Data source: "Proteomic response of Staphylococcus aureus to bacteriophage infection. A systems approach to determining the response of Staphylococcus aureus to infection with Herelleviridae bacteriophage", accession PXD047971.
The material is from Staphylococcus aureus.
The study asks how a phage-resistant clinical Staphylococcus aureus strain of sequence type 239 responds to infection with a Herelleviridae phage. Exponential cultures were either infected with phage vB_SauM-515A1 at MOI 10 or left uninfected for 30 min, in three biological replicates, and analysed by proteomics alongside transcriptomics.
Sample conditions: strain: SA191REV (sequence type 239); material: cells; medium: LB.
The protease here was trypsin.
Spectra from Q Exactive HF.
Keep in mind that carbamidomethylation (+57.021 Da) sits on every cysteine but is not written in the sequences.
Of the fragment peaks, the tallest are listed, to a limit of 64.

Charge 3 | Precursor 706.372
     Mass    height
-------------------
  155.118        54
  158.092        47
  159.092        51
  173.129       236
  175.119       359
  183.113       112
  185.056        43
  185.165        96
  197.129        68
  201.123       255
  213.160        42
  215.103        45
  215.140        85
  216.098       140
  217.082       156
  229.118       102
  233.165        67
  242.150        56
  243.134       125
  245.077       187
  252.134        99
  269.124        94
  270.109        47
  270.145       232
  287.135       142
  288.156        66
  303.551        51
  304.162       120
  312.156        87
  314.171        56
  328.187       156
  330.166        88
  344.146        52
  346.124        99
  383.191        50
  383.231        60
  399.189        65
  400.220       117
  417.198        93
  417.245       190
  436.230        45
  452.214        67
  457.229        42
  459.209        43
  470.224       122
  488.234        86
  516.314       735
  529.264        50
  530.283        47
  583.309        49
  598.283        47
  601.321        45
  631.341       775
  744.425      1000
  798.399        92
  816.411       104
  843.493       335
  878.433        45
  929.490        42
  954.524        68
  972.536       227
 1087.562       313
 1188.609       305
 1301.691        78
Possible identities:
1. ISSIEASQLTDEVIDVLER	99%
PTMs: none
Elemental formula: C90H153N23O35
Monoisotopic mass: 2116.0899 Da
Bond coverage: 15 of 18
Order not shown by the fragments: I1-S2, I4-E5, S7-Q8
Assigned peaks:
175.119 y1
304.162 y2
417.245 y3
516.314 y4
631.341 y5
744.425 y6
843.493 y7
972.536 y8
1087.562 y9
1188.609 y10
1301.691 y11
201.123 b2
288.156 b3
530.283 b5
601.321 b6
816.411 b8
929.490 b9
158.092 y1-17
287.135 y2-17
400.220 y3-17
954.524 y8-18
183.113 b2-18
270.145 b3-18
383.231 b4-18
583.309 b6-18
798.399 b8-18
173.129 a2
185.165 int. VI-28
197.129 int. LT-18
213.160 int. VI
215.103 int. DV
215.140 int. LT
216.098 int. SQ
217.082 int. TD
229.118 int. EV
242.150 int. QL
243.134 int. IE
245.077 int. DE
312.156 int. SIE-18
314.171 int. IEA
328.187 int. VID
330.166 int. SIE
344.146 int. DEV
346.124 int. TDE
417.198 int. SSIE
457.229 int. DEVI
459.209 int. LTDE